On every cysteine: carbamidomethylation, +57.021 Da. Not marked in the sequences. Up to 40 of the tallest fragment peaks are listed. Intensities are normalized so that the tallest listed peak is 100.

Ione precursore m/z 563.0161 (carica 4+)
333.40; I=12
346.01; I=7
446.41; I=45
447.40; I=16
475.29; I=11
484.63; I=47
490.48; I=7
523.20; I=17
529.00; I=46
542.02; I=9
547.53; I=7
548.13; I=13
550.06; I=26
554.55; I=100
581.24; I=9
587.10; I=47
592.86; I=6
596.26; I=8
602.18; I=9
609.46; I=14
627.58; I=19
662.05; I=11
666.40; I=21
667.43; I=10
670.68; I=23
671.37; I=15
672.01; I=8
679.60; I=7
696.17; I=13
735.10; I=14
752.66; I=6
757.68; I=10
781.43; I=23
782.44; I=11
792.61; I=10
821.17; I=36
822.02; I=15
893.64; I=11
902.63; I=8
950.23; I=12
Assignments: 333.40 is y2 +WK | 446.41 is y3 +L | 609.46 is y4 +Y | 666.40 is y5 +G | 781.43 is y6 +D | 627.58 is b11²⁺ | 735.10 is b13²⁺ +SQ | 490.48 is b13³⁺ | 792.61 is b14²⁺ +D | 529.00 is b14³⁺ | 821.17 is b15²⁺ +G | 902.63 is b16²⁺ +Y | 602.18 is b16³⁺ | 662.05 is b12-H2O²⁺ | 893.64 is b16-H2O²⁺ | 950.23 is b17-H2O²⁺ | 447.40 is y3 isotope | 667.43 is y5 isotope | 782.44 is y6 isotope
Peptide: SSHVCFSTHPLSQDGYLWK
Reliability: good, 90%
Modifications: only the fixed ones | Share of listed intensity explained: 45% | Cleavages seen: 6 of 18 | Precursor neutral mass: 2248.035 Da

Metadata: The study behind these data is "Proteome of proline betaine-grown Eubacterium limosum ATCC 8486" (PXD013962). Sample from Eubacterium limosum. Sample conditions: strain: ATCC 8486; material: cells; medium: defined medium with 50 mM proline betaine; treatment: growth substrate proline betaine. Proteins were subjected to digestion with trypsin. For these measurements the instrument was Orbitrap Fusion. Fragment masses are of low resolution, good to about 0.5 m/z.